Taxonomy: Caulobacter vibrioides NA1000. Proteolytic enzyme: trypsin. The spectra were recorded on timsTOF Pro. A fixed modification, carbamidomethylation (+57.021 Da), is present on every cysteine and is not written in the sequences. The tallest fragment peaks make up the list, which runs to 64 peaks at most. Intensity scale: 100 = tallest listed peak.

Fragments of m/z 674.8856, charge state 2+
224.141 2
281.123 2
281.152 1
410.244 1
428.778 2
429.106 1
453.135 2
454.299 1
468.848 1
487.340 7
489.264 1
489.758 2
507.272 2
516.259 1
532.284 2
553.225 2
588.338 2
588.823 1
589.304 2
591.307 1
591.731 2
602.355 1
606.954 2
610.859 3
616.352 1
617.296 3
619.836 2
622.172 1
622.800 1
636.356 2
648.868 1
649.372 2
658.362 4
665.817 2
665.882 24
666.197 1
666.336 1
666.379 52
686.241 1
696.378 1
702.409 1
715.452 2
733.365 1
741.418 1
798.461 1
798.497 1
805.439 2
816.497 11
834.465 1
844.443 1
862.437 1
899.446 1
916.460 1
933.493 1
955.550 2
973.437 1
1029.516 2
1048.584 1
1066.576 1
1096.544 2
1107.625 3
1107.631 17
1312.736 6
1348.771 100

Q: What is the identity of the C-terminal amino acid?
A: R = arginine.

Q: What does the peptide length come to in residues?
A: 12 residues.

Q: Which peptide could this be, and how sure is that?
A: QLGPHTLDALKR
Estimated probability: 99%

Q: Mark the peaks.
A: 487.340 y4; 602.355 y5; 715.452 y6; 816.497 y7; 1107.625 y10; 610.859 y11²⁺; 862.437 b8; 933.493 b9; 798.497 y7-H2O; 224.141 b2-H2O; 516.259 b5-NH3; 617.296 b6-NH3; 844.443 b8-H2O; 916.460 b9-NH3; 1029.516 b10-NH3; 665.882 precursor-H2O²⁺; 666.379 precursor-NH3²⁺; 1348.771 precursor

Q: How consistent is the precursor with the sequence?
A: The deviation from the calculated m/z of 674.8884 is -4.2 ppm.